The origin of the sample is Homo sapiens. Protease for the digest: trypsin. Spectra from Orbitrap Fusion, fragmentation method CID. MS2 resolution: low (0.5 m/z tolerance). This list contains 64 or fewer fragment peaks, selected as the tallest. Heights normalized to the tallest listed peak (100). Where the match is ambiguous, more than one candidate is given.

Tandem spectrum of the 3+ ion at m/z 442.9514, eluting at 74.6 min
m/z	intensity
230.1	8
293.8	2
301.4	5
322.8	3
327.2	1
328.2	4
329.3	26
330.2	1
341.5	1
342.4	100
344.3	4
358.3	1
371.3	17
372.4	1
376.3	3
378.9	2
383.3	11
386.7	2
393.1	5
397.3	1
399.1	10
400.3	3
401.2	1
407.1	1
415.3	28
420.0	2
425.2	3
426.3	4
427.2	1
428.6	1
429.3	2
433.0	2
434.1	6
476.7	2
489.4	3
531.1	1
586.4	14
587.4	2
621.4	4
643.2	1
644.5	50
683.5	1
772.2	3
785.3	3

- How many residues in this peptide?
  Peptide length = 8 residues.

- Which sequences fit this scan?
  (tmt)-TAELPPLK(tmt) (firm)

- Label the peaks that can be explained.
  y4^2 = 342.4; b4 = 644.5; b5^2 = 371.3; y3 = 586.4; y5^2 = 399.1; y1 = 376.3; y2 = 489.4; b4^2 = 322.8; b6^2 = 420.0; y3^2 = 293.8; y3 isotope = 587.4

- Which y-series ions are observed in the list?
  y1, y2, y3, y4 and y5.

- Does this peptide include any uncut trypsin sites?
  None present.

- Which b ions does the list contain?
  b4, b5 and b6.